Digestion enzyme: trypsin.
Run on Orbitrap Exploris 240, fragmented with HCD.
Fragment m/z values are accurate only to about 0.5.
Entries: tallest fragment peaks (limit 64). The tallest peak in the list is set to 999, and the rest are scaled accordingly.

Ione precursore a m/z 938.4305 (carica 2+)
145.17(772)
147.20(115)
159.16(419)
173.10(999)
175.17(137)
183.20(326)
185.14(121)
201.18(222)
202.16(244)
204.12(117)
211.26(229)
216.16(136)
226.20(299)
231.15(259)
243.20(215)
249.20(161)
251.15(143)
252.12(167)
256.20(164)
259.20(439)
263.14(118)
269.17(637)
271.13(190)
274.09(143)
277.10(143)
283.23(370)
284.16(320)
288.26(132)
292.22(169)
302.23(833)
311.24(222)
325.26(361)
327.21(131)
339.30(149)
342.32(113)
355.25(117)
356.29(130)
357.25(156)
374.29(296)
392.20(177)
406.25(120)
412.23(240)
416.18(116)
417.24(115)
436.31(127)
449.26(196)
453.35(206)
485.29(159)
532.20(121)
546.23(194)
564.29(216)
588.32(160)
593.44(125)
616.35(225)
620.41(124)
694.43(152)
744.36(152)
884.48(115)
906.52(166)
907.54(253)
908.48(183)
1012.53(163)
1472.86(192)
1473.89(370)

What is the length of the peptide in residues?
16 residues.

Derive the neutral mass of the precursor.
1874.846 Da, found by subtracting 1.00728 from the m/z and multiplying the difference by 2.

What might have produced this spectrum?
TAEFDWNKPINSGFYS
Conf.: very high

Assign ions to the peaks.
145.17 is a2, 159.16 is immonium W, 173.10 is b2, 251.15 is y2-H2O, 252.12 is y2-NH3, 269.17 is y2, 274.09 is a3, 302.23 is b3, 416.18 is y3, 449.26 is b4, 546.23 is b5-H2O, 564.29 is b5, 884.48 is y8, 1012.53 is y9